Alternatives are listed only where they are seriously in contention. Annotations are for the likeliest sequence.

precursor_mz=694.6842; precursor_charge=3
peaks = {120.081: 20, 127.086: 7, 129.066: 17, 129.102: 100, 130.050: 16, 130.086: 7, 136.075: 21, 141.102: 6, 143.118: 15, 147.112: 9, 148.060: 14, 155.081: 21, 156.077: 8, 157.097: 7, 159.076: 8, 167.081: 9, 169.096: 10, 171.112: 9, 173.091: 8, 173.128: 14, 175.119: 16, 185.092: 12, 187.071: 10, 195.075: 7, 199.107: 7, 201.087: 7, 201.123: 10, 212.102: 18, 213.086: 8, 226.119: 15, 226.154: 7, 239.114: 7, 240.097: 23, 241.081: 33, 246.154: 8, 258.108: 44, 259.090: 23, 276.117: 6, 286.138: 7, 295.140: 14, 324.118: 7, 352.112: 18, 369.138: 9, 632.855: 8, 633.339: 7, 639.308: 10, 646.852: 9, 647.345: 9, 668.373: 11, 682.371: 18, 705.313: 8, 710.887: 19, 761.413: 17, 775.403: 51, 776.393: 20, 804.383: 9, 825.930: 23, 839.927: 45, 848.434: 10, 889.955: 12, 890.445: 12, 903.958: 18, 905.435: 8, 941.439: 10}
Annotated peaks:
- y_1, 148.060
- y_2, 276.117
- b_2, 241.081
- b_5, 639.308
- b_11^2, 646.852
- b_12^2, 682.371
- b_13^2, 710.887
- b_14^2, 775.403
- b_15^2, 839.927
- b_16^2, 903.958
- y_1-H2O, 130.050
- y_2-H2O, 258.108
- y_2-NH3, 259.090
- a_2, 213.086
Call: (pyro)-QERIEAKRNALAGEEQQE 90%
PTMs: cyclisation to pyroglutamate on the N-terminus
Calculated monoisotopic mass: 2081.0138 Da
Mass error: +8.2 ppm
Order taken from the database: Q1-E2, R3-E5, A6-L11

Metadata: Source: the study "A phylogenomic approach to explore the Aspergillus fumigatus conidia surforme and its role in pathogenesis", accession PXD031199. Experimental condition: material: conidial surface peptides (trypsin shaving); medium: potato dextrose agar. The protease here was trypsin. For these measurements the instrument was Q Exactive HF.